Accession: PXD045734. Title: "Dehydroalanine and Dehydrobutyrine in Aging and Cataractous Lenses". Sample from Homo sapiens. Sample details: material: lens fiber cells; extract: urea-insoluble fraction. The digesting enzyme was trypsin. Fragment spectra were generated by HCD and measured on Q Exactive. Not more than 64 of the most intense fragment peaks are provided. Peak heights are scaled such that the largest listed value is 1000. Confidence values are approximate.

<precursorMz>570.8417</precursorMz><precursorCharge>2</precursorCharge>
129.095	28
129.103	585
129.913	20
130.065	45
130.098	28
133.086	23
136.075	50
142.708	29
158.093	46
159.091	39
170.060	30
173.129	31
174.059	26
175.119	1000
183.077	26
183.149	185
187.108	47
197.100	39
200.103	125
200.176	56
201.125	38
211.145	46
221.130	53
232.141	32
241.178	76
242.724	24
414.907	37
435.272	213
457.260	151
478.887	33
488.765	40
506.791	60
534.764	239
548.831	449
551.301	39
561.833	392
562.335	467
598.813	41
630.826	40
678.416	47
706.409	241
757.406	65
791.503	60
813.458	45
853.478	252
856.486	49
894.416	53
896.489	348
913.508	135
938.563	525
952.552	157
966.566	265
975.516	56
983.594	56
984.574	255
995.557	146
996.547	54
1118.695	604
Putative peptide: KVTILELFR, carrying a sodium ion in place of a proton (+21.982 Da) at an undetermined site, probability 0.90
Protein match: Solute carrier family 2, facilitated glucose transporter member 1 (SLC2A1, P11166); Species: Homo sapiens; Observed mass: 1139.669 Da
Explained peaks: 158.09 is y1-NH3, 173.13 is internal-VT-CO, 175.12 is y1, 200.18 is a2, 201.13 is internal-VT, 211.15 is b2-NH3, 435.27 is y3, 457.26 is y7²⁺, 506.79 is y8²⁺, 561.83 is precursor-H2O²⁺, 562.34 is precursor-NH3²⁺, 678.42 is a6, 706.41 is b6, 896.49 is y7-NH3, 913.51 is y7, 938.56 is a8, 966.57 is b8, 995.56 is y8-NH3